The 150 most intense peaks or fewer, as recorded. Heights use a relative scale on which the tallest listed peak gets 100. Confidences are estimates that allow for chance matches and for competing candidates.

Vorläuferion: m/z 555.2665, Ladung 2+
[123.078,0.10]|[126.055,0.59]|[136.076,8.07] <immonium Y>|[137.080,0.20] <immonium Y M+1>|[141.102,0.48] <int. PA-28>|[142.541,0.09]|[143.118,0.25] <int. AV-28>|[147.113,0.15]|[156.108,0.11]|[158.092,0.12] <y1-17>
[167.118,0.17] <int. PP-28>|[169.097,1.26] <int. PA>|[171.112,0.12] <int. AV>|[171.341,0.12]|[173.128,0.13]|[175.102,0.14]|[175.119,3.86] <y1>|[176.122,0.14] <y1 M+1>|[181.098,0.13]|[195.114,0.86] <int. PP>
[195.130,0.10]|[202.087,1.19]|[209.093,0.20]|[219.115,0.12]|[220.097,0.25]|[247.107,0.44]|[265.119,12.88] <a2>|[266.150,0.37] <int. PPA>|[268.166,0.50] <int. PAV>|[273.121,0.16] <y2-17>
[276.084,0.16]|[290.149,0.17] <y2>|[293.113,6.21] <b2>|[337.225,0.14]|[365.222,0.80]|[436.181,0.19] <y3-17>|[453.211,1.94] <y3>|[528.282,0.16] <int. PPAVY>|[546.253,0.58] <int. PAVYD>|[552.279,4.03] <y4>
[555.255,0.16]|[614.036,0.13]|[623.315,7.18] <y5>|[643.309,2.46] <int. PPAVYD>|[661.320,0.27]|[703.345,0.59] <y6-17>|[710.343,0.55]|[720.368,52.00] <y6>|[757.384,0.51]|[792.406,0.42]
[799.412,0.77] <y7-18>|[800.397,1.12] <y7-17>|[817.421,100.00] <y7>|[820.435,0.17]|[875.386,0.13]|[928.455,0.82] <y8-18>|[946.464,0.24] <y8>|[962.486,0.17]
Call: YEPPAVYDR, confident, 99%
Chemical formula: C51H72N12O16
Precursor mass error: -0.4 ppm
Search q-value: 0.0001
Stretches of unproven order: none

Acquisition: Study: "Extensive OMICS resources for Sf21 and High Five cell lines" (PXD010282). The study's record names Spodoptera frugiperda and Trichoplusia ni. The protease here was trypsin. These are deconvoluted peaks, so an ion of higher charge, the precursor included, can appear at its 1+ m/z.